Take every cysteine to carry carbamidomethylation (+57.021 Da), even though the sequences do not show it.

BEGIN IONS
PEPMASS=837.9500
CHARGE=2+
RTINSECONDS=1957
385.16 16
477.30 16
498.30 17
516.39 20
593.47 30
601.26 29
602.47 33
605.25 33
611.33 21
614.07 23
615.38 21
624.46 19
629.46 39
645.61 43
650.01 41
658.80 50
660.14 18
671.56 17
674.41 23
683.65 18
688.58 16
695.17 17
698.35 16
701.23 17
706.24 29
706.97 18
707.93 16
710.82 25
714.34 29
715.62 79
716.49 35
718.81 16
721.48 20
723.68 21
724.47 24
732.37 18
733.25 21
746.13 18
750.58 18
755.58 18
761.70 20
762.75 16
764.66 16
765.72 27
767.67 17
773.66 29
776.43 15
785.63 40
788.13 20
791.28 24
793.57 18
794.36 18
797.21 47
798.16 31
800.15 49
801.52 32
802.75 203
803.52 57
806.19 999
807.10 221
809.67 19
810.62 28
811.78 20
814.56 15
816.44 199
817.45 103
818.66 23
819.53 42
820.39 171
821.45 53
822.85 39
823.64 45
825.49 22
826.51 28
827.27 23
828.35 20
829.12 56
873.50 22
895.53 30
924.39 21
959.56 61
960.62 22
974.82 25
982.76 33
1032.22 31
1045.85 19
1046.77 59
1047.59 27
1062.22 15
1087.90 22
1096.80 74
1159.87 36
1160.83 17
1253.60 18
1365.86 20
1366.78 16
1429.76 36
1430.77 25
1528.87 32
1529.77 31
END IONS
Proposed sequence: SPAEMLSPRM(+15.99)SILVK
Certainty: near certain
Precursor error: +0.6 ppm
Cleavages seen: 5 of 14
Protein match: Uncharacterized protein YqkB (yqkB, P54565)
Residues: 93-107
Taxon: Bacillus subtilis
Precursor neutral mass: 1673.885 Da
Stretches of unproven order: S1-M5, P8-L13
Fragment ions: 959.56 [y8]; 1046.77 [y9]; 1159.87 [y10]; 629.46 [b6]; 1429.76 [b13]; 1528.87 [b14]; 611.33 [b6-H2O]; 960.62 [y8 iso1]; 1047.59 [y9 iso1]; 1160.83 [y10 iso1]; 1430.77 [b13 iso1]; 1529.77 [b14 iso1]

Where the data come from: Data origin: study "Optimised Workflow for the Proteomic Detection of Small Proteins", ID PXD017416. Species: Bacillus subtilis subsp. subtilis str. 168. The sample: strain: 168 trp+; material: cells (intracellular proteins); extract: Lys-C digest; method: LTQ Orbitrap Elite, CID. The method of fragmentation was CID. Fragment masses are of low resolution, good to about 0.5 m/z.